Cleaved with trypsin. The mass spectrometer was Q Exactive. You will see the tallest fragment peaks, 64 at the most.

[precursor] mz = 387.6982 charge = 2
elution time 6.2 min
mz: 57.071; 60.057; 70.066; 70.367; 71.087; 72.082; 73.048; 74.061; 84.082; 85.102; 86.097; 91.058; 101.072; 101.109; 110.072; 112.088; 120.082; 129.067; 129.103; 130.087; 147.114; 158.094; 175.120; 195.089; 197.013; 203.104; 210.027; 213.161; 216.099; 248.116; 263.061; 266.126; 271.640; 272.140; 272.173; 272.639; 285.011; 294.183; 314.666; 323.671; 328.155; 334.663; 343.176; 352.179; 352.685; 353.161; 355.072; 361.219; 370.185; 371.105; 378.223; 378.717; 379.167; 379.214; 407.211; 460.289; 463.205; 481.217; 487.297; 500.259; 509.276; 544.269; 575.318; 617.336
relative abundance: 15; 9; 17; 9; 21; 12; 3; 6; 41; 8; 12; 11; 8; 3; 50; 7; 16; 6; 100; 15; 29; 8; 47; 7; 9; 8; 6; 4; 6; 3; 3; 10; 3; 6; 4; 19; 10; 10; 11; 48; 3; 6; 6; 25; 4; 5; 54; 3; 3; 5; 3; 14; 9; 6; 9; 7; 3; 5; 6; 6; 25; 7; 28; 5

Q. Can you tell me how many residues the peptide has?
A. 7 residues.

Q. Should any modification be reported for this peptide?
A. Modifications to report: none.

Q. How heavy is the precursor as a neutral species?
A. M = (m/z − 1.00728) × 2 = 773.382 Da.

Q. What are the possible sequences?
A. AGHSQFK
Confidence: 0.99

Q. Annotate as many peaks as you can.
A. 147.114 is y1; 294.183 is y2; 509.276 is y4; 323.671 is y5++; 352.179 is y6++; 129.067 is b2; 266.126 is b3; 353.161 is b4; 481.217 is b5; 129.103 is y1-H2O; 130.087 is y1-NH3; 314.666 is y5-H2O++; 343.176 is y6-H2O++; 248.116 is b3-H2O; 463.205 is b5-H2O; 101.072 is a2; 84.082 is imm(K-NH3); 101.109 is imm(K); 110.072 is imm(H); 120.082 is imm(F)

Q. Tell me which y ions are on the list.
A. y1, y2, y4, y5 and y6.

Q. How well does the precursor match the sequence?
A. Expected m/z 387.6983; deviation -0.2 ppm.